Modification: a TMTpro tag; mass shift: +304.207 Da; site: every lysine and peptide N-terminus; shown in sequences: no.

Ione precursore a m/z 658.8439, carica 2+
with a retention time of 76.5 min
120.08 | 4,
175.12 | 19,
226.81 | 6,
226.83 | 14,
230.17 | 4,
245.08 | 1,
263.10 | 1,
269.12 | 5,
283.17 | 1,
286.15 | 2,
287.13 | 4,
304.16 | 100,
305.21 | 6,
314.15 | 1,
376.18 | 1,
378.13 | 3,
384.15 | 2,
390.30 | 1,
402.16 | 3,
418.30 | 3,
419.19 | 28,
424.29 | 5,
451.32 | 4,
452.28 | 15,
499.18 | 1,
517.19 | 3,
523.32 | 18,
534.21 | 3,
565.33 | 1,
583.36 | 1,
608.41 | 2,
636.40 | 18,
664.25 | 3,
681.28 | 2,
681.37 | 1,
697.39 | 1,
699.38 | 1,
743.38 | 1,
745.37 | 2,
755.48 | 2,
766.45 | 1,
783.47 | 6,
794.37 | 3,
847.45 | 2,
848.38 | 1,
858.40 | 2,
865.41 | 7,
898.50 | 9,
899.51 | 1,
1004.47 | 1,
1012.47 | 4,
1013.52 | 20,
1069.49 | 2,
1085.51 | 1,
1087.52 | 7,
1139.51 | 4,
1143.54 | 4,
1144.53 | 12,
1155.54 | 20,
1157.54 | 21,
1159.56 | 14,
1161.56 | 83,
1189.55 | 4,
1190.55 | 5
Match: FALFDDER
How sure: 99%
Could also be: n/a
Molecular formula: C54[13C]7H90N12[15N]2O18
Theoretical neutral mass: 1315.6733 Da
Precursor mass error: -0.0 ppm
Bonds covered: 7 of 7
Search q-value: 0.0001
Measured neutral mass: 1315.673 Da
Fragment assignments:
175.12  y1
304.16  y2
419.19  y3
534.21  y4
681.28  y5
794.37  y6
865.41  y7
452.28  b1
523.32  b2
636.40  b3
783.47  b4
898.50  b5
1013.52  b6
286.15  y2-18
287.13  y2-17
402.16  y3-17
517.19  y4-17
664.25  y5-17
848.38  y7-17
424.29  a1
608.41  a3
755.48  a4
245.08  int. DE
263.10  int. FD
376.18  int. LFD
378.13  int. FDD
120.08  imm F
305.21  intact tag

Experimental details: enzyme=trypsin. Data were collected on Orbitrap Fusion Lumos.